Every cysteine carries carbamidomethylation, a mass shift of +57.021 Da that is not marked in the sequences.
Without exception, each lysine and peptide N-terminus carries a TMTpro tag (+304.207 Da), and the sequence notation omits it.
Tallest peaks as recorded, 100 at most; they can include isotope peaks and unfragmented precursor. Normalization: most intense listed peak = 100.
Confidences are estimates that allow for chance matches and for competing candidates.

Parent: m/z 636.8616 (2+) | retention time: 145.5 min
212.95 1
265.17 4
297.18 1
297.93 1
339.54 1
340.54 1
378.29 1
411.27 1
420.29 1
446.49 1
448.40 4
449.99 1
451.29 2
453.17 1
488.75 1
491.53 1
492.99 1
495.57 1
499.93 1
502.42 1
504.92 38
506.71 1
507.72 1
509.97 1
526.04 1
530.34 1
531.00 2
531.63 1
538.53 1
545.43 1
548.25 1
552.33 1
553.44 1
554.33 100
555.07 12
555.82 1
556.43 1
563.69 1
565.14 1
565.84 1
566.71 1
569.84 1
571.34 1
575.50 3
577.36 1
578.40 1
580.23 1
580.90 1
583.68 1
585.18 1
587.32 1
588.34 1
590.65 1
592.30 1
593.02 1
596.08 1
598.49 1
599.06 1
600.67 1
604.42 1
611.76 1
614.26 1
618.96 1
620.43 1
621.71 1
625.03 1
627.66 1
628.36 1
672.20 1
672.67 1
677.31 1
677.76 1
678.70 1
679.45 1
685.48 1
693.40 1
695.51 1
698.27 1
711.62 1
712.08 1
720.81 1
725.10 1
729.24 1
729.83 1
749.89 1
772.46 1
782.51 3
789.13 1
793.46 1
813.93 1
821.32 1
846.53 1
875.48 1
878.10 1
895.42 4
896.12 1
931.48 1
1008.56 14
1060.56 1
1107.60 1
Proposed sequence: SGEGFLLVF
Posterior probability: 0.90
Modifications: only the fixed ones | Chemical formula: C55[13C]7H94N10[15N]2O16 | Monoisotopic mass: 1271.7086 Da | Source protein: Ras-related protein Ral-B (Ralb, Q9JIW9) | Location: 85-93 | Organism: Mus musculus | Measured neutral mass: 1271.709 Da | Termini: one end was not made by the enzyme | Residues the ladder does not order: S1-F5, V8-F9
What each peak is: y2 (265.17), b5 (782.51), b6 (895.42), b7 (1008.56)

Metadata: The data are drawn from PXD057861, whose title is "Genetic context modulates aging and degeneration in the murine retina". Biological source: Mus musculus. Recorded for this sample: material: retina; mixed conditions: nine mouse strains at 4, 12 and 18 months, both sexes, plus pooled carrier channel. Proteolytic enzyme: trypsin. These are CID spectra acquired on Orbitrap Eclipse. Fragment tolerance: 0.5 m/z.